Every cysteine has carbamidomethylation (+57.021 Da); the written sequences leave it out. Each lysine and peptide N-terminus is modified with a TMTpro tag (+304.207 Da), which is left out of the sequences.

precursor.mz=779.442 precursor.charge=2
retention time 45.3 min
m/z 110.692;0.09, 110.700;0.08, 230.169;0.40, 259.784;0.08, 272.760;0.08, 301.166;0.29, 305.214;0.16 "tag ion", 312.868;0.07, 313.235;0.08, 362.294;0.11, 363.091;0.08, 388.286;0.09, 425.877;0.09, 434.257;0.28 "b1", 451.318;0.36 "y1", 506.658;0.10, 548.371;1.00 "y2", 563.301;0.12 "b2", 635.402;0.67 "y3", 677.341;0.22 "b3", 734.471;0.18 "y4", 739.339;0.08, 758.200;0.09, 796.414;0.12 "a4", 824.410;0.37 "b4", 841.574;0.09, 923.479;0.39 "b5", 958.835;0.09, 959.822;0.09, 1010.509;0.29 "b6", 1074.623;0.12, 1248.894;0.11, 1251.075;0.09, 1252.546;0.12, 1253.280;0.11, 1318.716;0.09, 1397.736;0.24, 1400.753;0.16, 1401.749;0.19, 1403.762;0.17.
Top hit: EENFVSPK
Estimated confidence: confident
Modified residues: only the fixed ones
Calculated mass: 1556.8696 Da
Intensity explained: 54%
Cleavages seen: 7 of 7
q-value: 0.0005
Species: Homo sapiens
Neutral mass: 1556.869 Da

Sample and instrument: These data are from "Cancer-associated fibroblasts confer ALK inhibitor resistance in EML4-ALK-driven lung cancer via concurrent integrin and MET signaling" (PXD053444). Origin (species): Homo sapiens. Proteins were proteolysed with trypsin. Data were collected with HCD fragmentation on Q Exactive.